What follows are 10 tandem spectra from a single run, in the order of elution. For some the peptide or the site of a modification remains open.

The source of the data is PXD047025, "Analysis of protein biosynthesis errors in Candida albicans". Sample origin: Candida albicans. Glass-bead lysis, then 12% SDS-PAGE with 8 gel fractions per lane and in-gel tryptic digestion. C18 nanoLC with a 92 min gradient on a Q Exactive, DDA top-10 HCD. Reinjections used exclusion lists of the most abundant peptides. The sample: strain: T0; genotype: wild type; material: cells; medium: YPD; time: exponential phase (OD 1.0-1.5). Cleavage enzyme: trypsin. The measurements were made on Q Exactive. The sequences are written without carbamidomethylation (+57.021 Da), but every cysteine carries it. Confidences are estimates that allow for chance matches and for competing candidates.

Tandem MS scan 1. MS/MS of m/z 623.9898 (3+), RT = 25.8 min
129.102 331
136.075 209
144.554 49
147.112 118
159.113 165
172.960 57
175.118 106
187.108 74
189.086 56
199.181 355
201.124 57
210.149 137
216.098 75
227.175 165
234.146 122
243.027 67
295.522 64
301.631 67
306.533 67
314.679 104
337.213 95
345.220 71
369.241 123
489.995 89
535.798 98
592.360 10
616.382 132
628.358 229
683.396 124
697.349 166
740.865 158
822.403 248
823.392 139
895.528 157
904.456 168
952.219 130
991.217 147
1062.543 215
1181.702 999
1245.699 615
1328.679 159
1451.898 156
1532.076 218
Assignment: LLYSSSTESANKNQLSK (confidence 90%)
Ion assignments: 129.102 -> y1-18, 136.075 -> imm. Y, 147.112 -> y1, 199.181 -> a2, 227.175 -> b2, 234.146 -> y2, 697.349 -> y13(2+), 740.865 -> y14(2+), 822.403 -> y15(2+)

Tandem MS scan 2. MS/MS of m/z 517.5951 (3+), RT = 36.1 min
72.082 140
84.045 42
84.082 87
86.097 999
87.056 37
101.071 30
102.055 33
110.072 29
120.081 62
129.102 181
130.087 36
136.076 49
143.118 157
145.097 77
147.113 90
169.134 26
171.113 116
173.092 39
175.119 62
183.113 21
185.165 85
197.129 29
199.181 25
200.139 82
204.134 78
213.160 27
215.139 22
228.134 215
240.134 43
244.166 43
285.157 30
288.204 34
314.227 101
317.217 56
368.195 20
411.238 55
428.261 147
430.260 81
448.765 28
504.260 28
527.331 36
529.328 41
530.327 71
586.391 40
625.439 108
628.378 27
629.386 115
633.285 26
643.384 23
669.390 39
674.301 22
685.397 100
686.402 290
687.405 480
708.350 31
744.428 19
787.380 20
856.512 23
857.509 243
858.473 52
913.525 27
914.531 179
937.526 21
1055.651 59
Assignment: unidentified

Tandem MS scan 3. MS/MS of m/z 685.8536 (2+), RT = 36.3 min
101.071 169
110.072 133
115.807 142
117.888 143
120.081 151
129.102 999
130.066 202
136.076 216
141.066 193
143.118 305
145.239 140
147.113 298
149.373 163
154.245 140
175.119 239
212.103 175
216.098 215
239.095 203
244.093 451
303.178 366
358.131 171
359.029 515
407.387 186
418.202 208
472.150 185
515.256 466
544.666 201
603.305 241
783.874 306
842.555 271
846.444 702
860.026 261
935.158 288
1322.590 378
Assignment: no reliable match

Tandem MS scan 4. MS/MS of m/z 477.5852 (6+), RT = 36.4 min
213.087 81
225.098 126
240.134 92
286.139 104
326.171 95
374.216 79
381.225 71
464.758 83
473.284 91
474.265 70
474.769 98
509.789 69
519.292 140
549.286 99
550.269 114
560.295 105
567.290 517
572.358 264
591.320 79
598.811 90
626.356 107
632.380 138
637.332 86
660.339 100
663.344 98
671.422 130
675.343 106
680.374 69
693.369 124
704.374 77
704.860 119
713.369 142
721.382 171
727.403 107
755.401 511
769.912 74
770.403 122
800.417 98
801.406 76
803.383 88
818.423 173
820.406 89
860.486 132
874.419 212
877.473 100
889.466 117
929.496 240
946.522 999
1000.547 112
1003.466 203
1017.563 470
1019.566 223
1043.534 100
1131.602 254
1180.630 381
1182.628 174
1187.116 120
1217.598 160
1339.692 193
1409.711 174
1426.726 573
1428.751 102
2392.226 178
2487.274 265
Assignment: no reliable match

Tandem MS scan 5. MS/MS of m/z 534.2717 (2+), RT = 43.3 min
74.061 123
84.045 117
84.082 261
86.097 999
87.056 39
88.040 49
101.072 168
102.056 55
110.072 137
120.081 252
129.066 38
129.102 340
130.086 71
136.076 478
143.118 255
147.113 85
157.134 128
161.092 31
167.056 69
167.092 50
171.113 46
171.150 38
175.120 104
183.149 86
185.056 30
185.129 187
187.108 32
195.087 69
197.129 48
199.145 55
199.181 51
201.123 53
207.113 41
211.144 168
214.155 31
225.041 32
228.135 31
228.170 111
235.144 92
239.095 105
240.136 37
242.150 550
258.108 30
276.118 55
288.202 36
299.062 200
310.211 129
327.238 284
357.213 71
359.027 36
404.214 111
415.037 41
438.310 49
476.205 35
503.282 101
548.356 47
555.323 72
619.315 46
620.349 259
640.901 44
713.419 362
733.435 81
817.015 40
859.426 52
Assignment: no reliable match

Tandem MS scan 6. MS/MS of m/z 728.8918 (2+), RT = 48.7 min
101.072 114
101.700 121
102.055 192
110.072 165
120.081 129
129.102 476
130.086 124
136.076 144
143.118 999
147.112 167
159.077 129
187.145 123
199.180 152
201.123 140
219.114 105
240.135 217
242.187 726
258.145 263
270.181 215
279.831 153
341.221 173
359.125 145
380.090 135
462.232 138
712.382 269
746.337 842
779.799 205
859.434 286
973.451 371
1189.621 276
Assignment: ISGLLNLGSESNPR (confidence 85%)
Ion assignments: 102.055 -> imm. E, 201.123 -> b2, 240.135 -> b3-18, 258.145 -> b3, 746.337 -> y7, 859.434 -> y8, 973.451 -> y9

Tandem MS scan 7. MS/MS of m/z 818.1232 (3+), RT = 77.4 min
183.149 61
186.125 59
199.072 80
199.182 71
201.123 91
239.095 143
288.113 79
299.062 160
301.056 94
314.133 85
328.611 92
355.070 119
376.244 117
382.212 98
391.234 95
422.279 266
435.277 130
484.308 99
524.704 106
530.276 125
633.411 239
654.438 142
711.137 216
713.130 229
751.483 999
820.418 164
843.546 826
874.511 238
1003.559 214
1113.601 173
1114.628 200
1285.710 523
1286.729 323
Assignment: ELGTQPPPVQDANLQLPPIVLGR (confidence 60%)
Ion assignments: 376.244 -> y7(2+), 391.234 -> PPPV internal, 654.438 -> y6, 751.483 -> y7, 820.418 -> b8

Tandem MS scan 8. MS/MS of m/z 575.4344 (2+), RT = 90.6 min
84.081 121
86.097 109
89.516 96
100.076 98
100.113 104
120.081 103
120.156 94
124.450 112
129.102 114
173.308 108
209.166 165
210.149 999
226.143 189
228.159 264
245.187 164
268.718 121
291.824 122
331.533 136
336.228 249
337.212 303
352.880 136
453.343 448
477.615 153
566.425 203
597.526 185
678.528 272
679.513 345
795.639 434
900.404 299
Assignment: unknown

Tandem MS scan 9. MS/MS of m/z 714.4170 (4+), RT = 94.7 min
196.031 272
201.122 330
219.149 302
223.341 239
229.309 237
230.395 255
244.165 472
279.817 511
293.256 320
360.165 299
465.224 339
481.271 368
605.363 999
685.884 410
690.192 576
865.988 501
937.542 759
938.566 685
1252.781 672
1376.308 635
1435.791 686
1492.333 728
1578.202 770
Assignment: ISYADLFAVKVVIGAVATVFGKPFLTK (confidence 60%)
Ion assignments: 201.122 -> b2, 605.363 -> y5, 937.542 -> y8

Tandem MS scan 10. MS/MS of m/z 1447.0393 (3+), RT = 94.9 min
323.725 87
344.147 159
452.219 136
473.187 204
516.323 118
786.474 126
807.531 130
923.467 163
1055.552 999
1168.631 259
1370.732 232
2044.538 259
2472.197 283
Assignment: (ac)-SDVEEQYQEEQQPVVQEELQVVELATTIPLDVQEAQR (confidence 60%)
Ion assignments: 344.147 -> b3, 473.187 -> b4, 1055.552 -> y9, 1168.631 -> y10, 1370.732 -> y12